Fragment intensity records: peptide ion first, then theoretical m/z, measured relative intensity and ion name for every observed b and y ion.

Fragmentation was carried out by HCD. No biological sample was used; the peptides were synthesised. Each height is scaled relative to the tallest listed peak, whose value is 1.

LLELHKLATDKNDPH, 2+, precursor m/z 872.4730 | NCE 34
m/z 156.077 intensiteit 0.42 = y1,
m/z 227.175 intensiteit 0.18 = b2,
m/z 253.130 intensiteit 1.00 = y2,
m/z 356.218 intensiteit 0.20 = b3,
m/z 368.156 intensiteit 0.03 = y3,
m/z 469.302 intensiteit 0.04 = b4,
m/z 482.199 intensiteit 0.07 = y4,
m/z 606.361 intensiteit 0.14 = b5,
m/z 610.294 intensiteit 0.09 = y5,
m/z 638.326 intensiteit 0.05 = y11++,
m/z 694.868 intensiteit 0.05 = y12++,
m/z 734.456 intensiteit 0.19 = b6,
m/z 759.389 intensiteit 0.05 = y13++,
m/z 826.369 intensiteit 0.06 = y7,
m/z 847.540 intensiteit 0.11 = b7,
m/z 897.406 intensiteit 0.12 = y8,
m/z 918.577 intensiteit 0.08 = b8,
m/z 1010.490 intensiteit 0.18 = y9,
m/z 1019.625 intensiteit 0.03 = b9,
m/z 1134.652 intensiteit 0.04 = b10,
m/z 1138.585 intensiteit 0.11 = y10,
m/z 1275.644 intensiteit 0.04 = y11,
m/z 1491.817 intensiteit 0.29 = b13

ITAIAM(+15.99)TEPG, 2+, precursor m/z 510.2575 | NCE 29
m/z 173.092 intensiteit 1.00 = y2,
m/z 215.139 intensiteit 0.07 = b2,
m/z 286.176 intensiteit 0.04 = b3,
m/z 399.260 intensiteit 0.03 = b4,
m/z 470.297 intensiteit 0.03 = b5,
m/z 617.333 intensiteit 0.03 = b6,
m/z 734.339 intensiteit 0.04 = y7,
m/z 847.423 intensiteit 0.02 = b8

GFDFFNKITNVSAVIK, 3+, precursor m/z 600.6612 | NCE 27
m/z 147.113 intensiteit 0.03 = y1,
m/z 205.097 intensiteit 0.21 = b2,
m/z 260.197 intensiteit 0.05 = y2,
m/z 320.124 intensiteit 0.20 = b3,
m/z 359.265 intensiteit 0.02 = y3,
m/z 416.250 intensiteit 0.02 = y8++,
m/z 428.703 intensiteit 0.01 = b7++,
m/z 430.302 intensiteit 0.02 = y4,
m/z 467.193 intensiteit 0.02 = b4,
m/z 517.334 intensiteit 0.17 = y5,
m/z 535.769 intensiteit 0.04 = b9++,
m/z 536.840 intensiteit 0.04 = y10++,
m/z 592.790 intensiteit 0.01 = b10++,
m/z 593.861 intensiteit 0.14 = y11++,
m/z 614.261 intensiteit 0.02 = b5,
m/z 616.403 intensiteit 0.07 = y6,
m/z 642.325 intensiteit 0.01 = b11++,
m/z 667.396 intensiteit 0.38 = y12++,
m/z 728.304 intensiteit 0.02 = b6,
m/z 730.446 intensiteit 0.16 = y7,
m/z 740.930 intensiteit 0.44 = y13++,
m/z 798.443 intensiteit 1.00 = y14++,
m/z 831.493 intensiteit 0.23 = y8,
m/z 856.399 intensiteit 0.03 = b7,
m/z 944.578 intensiteit 0.10 = y9,
m/z 969.483 intensiteit 0.05 = b8,
m/z 1070.531 intensiteit 0.02 = b9,
m/z 1072.672 intensiteit 0.02 = y10,
m/z 1184.573 intensiteit 0.02 = b10,
m/z 1186.715 intensiteit 0.01 = y11

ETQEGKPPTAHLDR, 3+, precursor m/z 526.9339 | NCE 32
m/z 175.119 intensiteit 0.08 = y1,
m/z 231.098 intensiteit 0.04 = b2,
m/z 270.648 intensiteit 0.11 = y4++,
m/z 290.146 intensiteit 0.03 = y2,
m/z 306.167 intensiteit 0.03 = y5++,
m/z 356.690 intensiteit 0.01 = y6++,
m/z 359.156 intensiteit 0.02 = b3,
m/z 403.230 intensiteit 0.10 = y3,
m/z 405.217 intensiteit 0.12 = y7++,
m/z 453.743 intensiteit 1.00 = y8++,
m/z 488.199 intensiteit 0.01 = b4,
m/z 517.791 intensiteit 0.04 = y9++,
m/z 540.289 intensiteit 0.11 = y4,
m/z 546.301 intensiteit 0.16 = y10++,
m/z 610.823 intensiteit 0.15 = y11++,
m/z 611.326 intensiteit 0.17 = y5,
m/z 674.852 intensiteit 0.07 = y12++,
m/z 702.841 intensiteit 0.01 = b13++,
m/z 712.374 intensiteit 0.05 = y6,
m/z 725.376 intensiteit 0.02 = y13++,
m/z 809.426 intensiteit 0.12 = y7,
m/z 906.479 intensiteit 0.31 = y8,
m/z 968.468 intensiteit 0.01 = b9,
m/z 1039.505 intensiteit 0.01 = b10,
m/z 1091.596 intensiteit 0.01 = y10

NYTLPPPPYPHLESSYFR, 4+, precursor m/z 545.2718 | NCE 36
m/z 175.119 intensiteit 0.41 = y1,
m/z 278.114 intensiteit 0.24 = b2,
m/z 379.161 intensiteit 0.24 = b3,
m/z 492.245 intensiteit 0.38 = b4,
m/z 519.754 intensiteit 0.56 = y8++,
m/z 568.280 intensiteit 0.97 = y9++,
m/z 589.298 intensiteit 0.33 = b5,
m/z 686.351 intensiteit 0.10 = b6,
m/z 698.338 intensiteit 0.15 = y11++,
m/z 746.865 intensiteit 1.00 = y12++,
m/z 788.357 intensiteit 0.47 = y6,
m/z 901.441 intensiteit 0.68 = y7,
m/z 1038.500 intensiteit 0.24 = y8,
m/z 1135.553 intensiteit 0.41 = y9,
m/z 1395.669 intensiteit 0.09 = y11

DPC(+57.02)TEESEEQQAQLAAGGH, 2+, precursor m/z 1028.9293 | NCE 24
m/z 156.077 intensiteit 0.24 = y1,
m/z 213.098 intensiteit 0.11 = y2,
m/z 270.120 intensiteit 0.79 = y3,
m/z 341.157 intensiteit 0.90 = y4,
m/z 373.118 intensiteit 0.36 = b3,
m/z 412.194 intensiteit 1.00 = y5,
m/z 474.165 intensiteit 0.29 = b4,
m/z 525.278 intensiteit 0.71 = y6,
m/z 603.208 intensiteit 0.45 = b5,
m/z 653.337 intensiteit 0.42 = y7,
m/z 724.374 intensiteit 0.70 = y8,
m/z 732.250 intensiteit 0.68 = b6,
m/z 819.283 intensiteit 0.26 = b7,
m/z 852.432 intensiteit 0.36 = y9,
m/z 922.889 intensiteit 0.17 = y17++,
m/z 948.325 intensiteit 0.27 = b8,
m/z 971.416 intensiteit 0.26 = y18++,
m/z 980.491 intensiteit 0.40 = y10,
m/z 1077.368 intensiteit 0.34 = b9,
m/z 1109.533 intensiteit 0.46 = y11,
m/z 1205.426 intensiteit 0.19 = b10,
m/z 1238.576 intensiteit 0.26 = y12,
m/z 1325.608 intensiteit 0.46 = y13,
m/z 1333.485 intensiteit 0.13 = b11,
m/z 1404.522 intensiteit 0.12 = b12,
m/z 1454.651 intensiteit 0.17 = y14,
m/z 1532.581 intensiteit 0.06 = b13,
m/z 1583.693 intensiteit 0.07 = y15

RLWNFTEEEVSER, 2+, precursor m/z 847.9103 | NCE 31
m/z 175.119 intensiteit 1.00 = y1,
m/z 270.192 intensiteit 0.11 = b2,
m/z 304.162 intensiteit 0.08 = y2,
m/z 391.194 intensiteit 0.14 = y3,
m/z 456.272 intensiteit 0.10 = b3,
m/z 490.262 intensiteit 0.56 = y4,
m/z 570.315 intensiteit 0.09 = b4,
m/z 603.283 intensiteit 0.03 = b9++,
m/z 619.305 intensiteit 0.36 = y5,
m/z 717.383 intensiteit 0.13 = b5,
m/z 748.347 intensiteit 0.28 = y6,
m/z 877.390 intensiteit 0.12 = y7,
m/z 947.473 intensiteit 0.36 = b7,
m/z 978.437 intensiteit 0.21 = y8,
m/z 1076.516 intensiteit 0.43 = b8,
m/z 1125.506 intensiteit 0.19 = y9,
m/z 1205.559 intensiteit 0.73 = b9,
m/z 1239.549 intensiteit 0.20 = y10,
m/z 1304.627 intensiteit 0.28 = b10,
m/z 1391.659 intensiteit 0.10 = b11,
m/z 1425.628 intensiteit 0.28 = y11,
m/z 1520.702 intensiteit 0.37 = b12,
m/z 1538.712 intensiteit 0.31 = y12

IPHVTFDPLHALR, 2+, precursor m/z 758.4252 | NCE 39
m/z 175.119 intensiteit 0.13 = y1,
m/z 211.144 intensiteit 0.03 = b2,
m/z 288.203 intensiteit 0.03 = y2,
m/z 348.197 intensiteit 0.17 = b6++,
m/z 348.203 intensiteit 0.17 = b3,
m/z 353.722 intensiteit 0.01 = y6++,
m/z 359.240 intensiteit 0.03 = y3,
m/z 447.271 intensiteit 0.02 = b4,
m/z 496.299 intensiteit 0.04 = y4,
m/z 609.383 intensiteit 0.01 = y5,
m/z 653.357 intensiteit 0.03 = y11++,
m/z 706.436 intensiteit 1.00 = y6,
m/z 821.463 intensiteit 0.04 = y7,
m/z 968.531 intensiteit 0.06 = y8,
m/z 1069.579 intensiteit 0.26 = y9,
m/z 1168.647 intensiteit 0.16 = y10,
m/z 1305.706 intensiteit 0.05 = y11